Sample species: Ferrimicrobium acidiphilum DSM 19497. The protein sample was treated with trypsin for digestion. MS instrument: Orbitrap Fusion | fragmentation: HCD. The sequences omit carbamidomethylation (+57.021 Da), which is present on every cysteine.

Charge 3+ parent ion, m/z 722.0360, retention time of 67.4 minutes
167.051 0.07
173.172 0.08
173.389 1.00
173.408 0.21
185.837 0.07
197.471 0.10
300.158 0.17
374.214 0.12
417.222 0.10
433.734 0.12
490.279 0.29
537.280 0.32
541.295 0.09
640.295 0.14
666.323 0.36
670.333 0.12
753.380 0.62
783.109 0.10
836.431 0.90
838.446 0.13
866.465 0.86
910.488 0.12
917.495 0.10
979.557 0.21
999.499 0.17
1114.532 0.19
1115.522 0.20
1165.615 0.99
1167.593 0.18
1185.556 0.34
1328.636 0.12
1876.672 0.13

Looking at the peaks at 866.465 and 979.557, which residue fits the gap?
The two peaks differ by 113.092; this matches leucine or isoleucine (L/I), residue mass 113.084.

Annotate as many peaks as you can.
374.21 -> y3, 537.28 -> y4, 666.32 -> y5, 836.43 -> y7, 999.50 -> y8, 1114.53 -> y9, 1185.56 -> y10, 753.38 -> b7, 866.47 -> b8, 979.56 -> b9, 1165.62 -> b11, 300.16 -> LAD internal, 640.30 -> PVDAEQ internal

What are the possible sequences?
LPVDAEQILADYLGEYAQR
Probability: 0.98
Lower-ranked matches: -

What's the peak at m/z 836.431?
The ion y7 gives the peak at m/z 836.431; it corresponds to the last 7 residues (LGEYAQR), charge 1+.

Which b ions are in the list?
b7, b8, b9 and b11.

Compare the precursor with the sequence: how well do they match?
A theoretical m/z of 722.0355 puts the error at +0.6 ppm.